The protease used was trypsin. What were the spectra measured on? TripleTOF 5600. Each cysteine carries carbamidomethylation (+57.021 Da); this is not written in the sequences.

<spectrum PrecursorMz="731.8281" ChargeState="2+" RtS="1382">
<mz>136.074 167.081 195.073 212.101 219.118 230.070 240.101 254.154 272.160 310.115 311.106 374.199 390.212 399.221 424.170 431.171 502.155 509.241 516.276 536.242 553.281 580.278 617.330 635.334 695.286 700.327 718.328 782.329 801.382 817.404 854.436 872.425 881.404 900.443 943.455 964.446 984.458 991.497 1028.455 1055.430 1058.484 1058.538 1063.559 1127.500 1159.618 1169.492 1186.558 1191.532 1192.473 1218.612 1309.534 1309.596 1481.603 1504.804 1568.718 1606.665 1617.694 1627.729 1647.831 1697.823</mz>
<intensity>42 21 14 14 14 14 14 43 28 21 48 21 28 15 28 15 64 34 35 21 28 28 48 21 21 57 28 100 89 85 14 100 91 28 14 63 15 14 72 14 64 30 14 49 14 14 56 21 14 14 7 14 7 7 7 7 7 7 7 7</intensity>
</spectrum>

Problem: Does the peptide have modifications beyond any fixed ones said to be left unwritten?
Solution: Yes. To report: oxidation on M5 and oxidation on M13.

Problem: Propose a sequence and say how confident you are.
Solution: GTLYM[Oxidation]VSDAAGSM[Oxidation]K
Chance of being right: 0.99

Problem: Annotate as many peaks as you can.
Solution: 136.07 -> imm(Y), 254.15 -> b3-H2O+, 272.16 -> b3+, 509.24 -> y5+, 516.28 -> y6-CH4SO+, 580.28 -> y6+, 617.33 -> b6-CH4SO+, 782.33 -> y8+, 817.40 -> y9-CH4SO+, 881.40 -> y9+, 964.45 -> y10-CH4SO+, 1028.46 -> y10+, 1127.50 -> y11-CH4SO+, 1169.49 -> b12+